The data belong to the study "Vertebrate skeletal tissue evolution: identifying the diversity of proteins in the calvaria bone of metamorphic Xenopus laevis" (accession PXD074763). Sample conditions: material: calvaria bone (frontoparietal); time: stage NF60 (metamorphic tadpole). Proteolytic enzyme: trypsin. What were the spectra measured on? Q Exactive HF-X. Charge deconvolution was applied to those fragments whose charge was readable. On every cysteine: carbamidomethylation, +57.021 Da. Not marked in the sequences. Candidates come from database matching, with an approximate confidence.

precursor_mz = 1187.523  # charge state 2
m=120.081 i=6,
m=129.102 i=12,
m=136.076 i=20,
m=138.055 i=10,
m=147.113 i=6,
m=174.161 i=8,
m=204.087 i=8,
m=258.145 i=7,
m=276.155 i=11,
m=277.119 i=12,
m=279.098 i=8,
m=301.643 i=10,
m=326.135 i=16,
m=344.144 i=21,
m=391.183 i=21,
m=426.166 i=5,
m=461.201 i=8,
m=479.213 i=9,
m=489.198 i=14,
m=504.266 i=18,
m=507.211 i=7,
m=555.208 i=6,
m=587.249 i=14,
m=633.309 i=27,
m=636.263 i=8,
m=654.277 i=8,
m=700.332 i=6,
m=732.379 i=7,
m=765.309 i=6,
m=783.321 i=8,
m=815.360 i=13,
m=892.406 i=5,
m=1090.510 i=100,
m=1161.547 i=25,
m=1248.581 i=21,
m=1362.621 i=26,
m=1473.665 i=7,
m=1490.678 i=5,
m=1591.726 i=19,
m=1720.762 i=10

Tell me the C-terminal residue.
K, that is, lysine.

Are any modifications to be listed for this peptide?
The answer is no.

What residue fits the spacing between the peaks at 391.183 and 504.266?
That is a gap of 113.083, so it matches leucine or isoleucine (L/I) (residue mass 113.084).

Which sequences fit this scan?
EVDYFETQNSAPTCVEIDEK (prob. 99%)

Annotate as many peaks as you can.
m/z 120.081: imm(F)
m/z 129.102: y1-H2O
m/z 136.076: imm(Y)
m/z 147.113: y1
m/z 258.145: y2-H2O
m/z 276.155: y2
m/z 277.119: FE internal
m/z 279.098: DY internal
m/z 326.135: b3-H2O
m/z 344.144: b3
m/z 391.183: y3
m/z 426.166: DYF internal
m/z 479.213: a4
m/z 489.198: b4-H2O
m/z 504.266: y4
m/z 507.211: b4
m/z 555.208: DYFE internal
m/z 587.249: PTCVE internal
m/z 633.309: y5
m/z 636.263: b5-H2O
m/z 654.277: b5
m/z 700.332: PTCVEI internal
m/z 732.379: y6
m/z 765.309: b6-H2O
m/z 783.321: b6
m/z 892.406: y7
m/z 1090.510: y9
m/z 1161.547: y10
m/z 1248.581: y11
m/z 1362.621: y12
m/z 1473.665: y13-NH3
m/z 1490.678: y13
m/z 1591.726: y14
m/z 1720.762: y15

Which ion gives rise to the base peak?
At m/z 1090.510 the ion is y9, which denotes the last 9 residues (PTCVEIDEK), charge 1+.

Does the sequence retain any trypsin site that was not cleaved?
Missed cleavages: none.